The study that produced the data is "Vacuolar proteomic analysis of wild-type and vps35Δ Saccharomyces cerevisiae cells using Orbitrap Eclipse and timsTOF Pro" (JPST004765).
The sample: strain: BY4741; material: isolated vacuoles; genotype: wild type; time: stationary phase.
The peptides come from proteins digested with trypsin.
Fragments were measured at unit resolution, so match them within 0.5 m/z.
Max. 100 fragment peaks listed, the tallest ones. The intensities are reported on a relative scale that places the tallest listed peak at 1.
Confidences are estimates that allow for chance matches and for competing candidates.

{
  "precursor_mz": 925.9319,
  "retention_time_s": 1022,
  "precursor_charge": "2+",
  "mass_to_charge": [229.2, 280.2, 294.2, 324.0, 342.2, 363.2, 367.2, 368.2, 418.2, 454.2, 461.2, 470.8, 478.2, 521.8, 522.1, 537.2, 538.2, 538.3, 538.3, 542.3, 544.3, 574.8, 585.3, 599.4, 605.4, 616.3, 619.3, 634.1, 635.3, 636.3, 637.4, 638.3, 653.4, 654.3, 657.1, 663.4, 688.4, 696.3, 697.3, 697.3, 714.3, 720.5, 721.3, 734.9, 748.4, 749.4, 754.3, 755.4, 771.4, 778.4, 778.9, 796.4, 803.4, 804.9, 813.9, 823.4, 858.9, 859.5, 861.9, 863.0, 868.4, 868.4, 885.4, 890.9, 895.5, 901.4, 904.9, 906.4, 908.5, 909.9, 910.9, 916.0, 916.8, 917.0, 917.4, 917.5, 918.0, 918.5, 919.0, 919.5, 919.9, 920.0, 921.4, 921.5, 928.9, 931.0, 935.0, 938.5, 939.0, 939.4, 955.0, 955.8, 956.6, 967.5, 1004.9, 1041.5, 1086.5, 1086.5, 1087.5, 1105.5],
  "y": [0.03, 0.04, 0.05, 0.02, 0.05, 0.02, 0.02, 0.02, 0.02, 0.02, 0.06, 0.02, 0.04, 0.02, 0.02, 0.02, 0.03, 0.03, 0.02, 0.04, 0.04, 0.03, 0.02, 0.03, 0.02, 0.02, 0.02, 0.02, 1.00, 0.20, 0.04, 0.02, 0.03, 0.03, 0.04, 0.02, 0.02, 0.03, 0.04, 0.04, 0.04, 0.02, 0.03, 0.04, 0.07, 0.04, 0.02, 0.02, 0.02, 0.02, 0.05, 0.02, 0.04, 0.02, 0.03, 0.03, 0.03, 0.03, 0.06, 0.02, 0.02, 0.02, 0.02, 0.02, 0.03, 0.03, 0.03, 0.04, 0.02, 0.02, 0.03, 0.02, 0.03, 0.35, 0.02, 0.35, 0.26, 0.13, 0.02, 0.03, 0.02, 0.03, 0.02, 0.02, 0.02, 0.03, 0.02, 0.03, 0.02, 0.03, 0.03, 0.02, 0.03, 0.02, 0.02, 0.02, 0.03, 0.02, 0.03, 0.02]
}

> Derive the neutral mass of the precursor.
With 1.00728 as the proton mass, (m/z − 1.00728) × 2 = 1849.849 Da.

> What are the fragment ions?
280.2 [b3-NH3], 294.2 [y2], 367.2 [b4-NH3], 454.2 [b5-NH3], 538.3 [y4], 599.4 [b6], 635.3 [y5], 636.3 [y5 M+1], 696.3 [b7-H2O], 697.3 [b7-NH3], 714.3 [b7], 748.4 [y6], 749.4 [y6 M+1], 868.4 [b9-NH3], 885.4 [b9], 895.5 [y7], 917.0 [prec-H2O++], 938.5 [b10-H2O], 956.6 [b10], 1086.5 [b11-NH3]

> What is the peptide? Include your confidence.
QPASSQDGNAFIPEDFK
Confidence: secure, 99%

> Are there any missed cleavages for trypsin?
No site was missed.